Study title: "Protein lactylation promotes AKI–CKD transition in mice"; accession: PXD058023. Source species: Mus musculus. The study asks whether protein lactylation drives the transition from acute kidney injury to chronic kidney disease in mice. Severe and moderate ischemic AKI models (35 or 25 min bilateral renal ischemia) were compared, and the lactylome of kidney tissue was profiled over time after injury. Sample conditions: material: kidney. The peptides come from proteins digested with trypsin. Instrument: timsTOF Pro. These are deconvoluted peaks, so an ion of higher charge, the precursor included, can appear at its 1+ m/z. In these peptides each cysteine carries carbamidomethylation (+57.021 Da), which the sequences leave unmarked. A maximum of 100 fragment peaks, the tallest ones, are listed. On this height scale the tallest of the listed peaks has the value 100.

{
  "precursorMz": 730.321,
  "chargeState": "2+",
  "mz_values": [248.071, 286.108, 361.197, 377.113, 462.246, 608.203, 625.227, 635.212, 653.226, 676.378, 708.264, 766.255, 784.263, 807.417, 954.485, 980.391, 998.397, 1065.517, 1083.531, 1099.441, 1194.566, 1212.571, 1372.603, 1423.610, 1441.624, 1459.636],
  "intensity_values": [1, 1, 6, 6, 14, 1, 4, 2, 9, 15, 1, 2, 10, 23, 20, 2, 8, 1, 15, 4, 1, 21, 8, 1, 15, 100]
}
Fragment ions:
* 361.197 = y2 +WR
* 462.246 = y3 +T
* 676.378 = y4 +K[+86.0368]
* 807.417 = y5 +M
* 954.485 = y6 +F
* 1083.531 = y7 +E
* 1212.571 = y8 +E
* 1372.603 = y9 +C
* 248.071 = b2 +SC
* 377.113 = b3 +E
* 653.226 = b5 +EF
* 784.263 = b6 +M
* 998.397 = b7 +K[+86.0368]
* 1099.441 = b8 +T
* 1065.517 = y7-H2O
* 1194.566 = y8-H2O
* 635.212 = b5-H2O
* 766.255 = b6-H2O
* 980.391 = b7-H2O
* 625.227 = a5
* 1459.636 = precursor
Top candidate: SCEEFMK[+86.0368]TWR (probable)
Modified residues: hydroxyisobutyrylation on K7 | Molecular formula: C63H94N16O20S2 | Calculated mass: 1458.6272 Da | Backbone bonds with an ion: 8 of 9 | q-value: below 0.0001 | Organism: Mus musculus | Order not shown by the fragments: W9-R10